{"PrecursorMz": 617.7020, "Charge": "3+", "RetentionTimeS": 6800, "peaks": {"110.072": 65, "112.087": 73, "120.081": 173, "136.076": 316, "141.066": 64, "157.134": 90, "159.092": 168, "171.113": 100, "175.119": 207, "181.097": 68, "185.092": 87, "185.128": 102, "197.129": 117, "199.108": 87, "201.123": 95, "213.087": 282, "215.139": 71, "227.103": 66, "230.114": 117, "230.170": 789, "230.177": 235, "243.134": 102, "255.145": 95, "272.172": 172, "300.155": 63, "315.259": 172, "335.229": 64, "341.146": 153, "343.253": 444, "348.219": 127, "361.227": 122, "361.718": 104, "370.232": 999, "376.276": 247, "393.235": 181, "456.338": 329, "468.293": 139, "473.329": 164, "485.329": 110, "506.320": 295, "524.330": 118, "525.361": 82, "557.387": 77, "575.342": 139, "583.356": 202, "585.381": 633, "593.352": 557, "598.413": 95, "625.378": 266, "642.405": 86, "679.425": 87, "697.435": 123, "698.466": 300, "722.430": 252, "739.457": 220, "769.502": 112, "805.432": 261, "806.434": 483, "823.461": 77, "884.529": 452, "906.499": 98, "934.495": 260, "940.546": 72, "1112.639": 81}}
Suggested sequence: [TMT6plex]-LLELADIDPTLRPR
P(correct): 0.99
Other possibilities: none in contention
Mods: a TMT 6/10/11-plex tag on the N-terminus
Monoisotopic mass: 1850.0828 Da
Precursor error: +0.7 ppm
Matched intensity: 59%
Bonds covered: 10 of 13
Taxon: Homo sapiens
Precursor neutral mass: 1850.084 Da
Residues whose order the peaks leave open: I7-D8, T10-R12
Assignments: immonium R-NH3 = 112.087, LA-CO internal = 157.134, PT-CO internal = 171.113, y1 = 175.119, PT-H2O internal = 181.097, DP-CO internal = 185.092, LA internal = 185.128, TL-H2O internal = 197.129, PT internal = 199.108, DP internal = 213.087, TL internal = 215.139, intact tag = 230.170, LE internal = 243.134, y2-NH3 = 255.145, y2 = 272.172, LAD internal = 300.155, a1 = 315.259, b1 = 343.253, y6-H2O²⁺ = 361.227, y6-NH3²⁺ = 361.718, y6²⁺ = 370.232, b2 = 456.338, PTLR internal = 468.293, y4-NH3 = 524.330, a3 = 557.387, b3 = 585.381, y5-NH3 = 625.378, y5 = 642.405, b4 = 698.466, y6-NH3 = 722.430, y6 = 739.457, b5 = 769.502, b6 = 884.529, b8 = 1112.639

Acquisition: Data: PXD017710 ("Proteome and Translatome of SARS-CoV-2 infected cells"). Source organism: Homo sapiens. Recorded for this sample: run type: fraction series; material: cells; fraction: 5. The digestion used trypsin. Mass spectrometer: Q Exactive HF. Fragmentation method: HCD.